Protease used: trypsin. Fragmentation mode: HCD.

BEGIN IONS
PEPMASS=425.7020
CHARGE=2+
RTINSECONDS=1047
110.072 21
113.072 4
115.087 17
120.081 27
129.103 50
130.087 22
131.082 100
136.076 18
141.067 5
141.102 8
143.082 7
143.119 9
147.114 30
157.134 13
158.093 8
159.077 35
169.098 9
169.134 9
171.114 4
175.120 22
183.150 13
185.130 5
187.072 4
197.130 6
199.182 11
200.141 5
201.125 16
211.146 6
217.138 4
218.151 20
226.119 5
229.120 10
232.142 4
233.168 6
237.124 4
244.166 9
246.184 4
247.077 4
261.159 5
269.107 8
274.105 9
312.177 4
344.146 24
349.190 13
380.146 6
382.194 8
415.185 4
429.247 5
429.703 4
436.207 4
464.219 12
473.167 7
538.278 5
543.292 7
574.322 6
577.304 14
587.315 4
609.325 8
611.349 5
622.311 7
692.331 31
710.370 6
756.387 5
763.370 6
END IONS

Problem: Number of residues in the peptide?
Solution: Residues: 8.

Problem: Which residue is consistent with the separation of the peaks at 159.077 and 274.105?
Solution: The gap is 115.028, which matches aspartate (D), residue mass 115.027.

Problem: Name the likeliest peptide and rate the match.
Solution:
1. SADLDMAK | 0.99

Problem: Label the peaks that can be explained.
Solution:
  147.114 y1
  218.151 y2
  349.190 y3
  464.219 y4
  577.304 y5
  692.331 y6
  763.370 y7
  159.077 b2
  274.105 b3
  129.103 y1-H2O
  130.087 y1-NH3
  200.141 y2-H2O
  201.125 y2-NH3
  141.067 b2-H2O
  131.082 a2
  187.072 internal AD
  229.120 internal DL
  247.077 internal DM
  344.146 internal DLD
  415.185 internal ADLD

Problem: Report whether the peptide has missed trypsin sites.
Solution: No site was missed.

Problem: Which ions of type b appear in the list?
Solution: b2 and b3.

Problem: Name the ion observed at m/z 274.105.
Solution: What appears at m/z 274.105 is b3, namely the first 3 residues (SAD), charge 1+.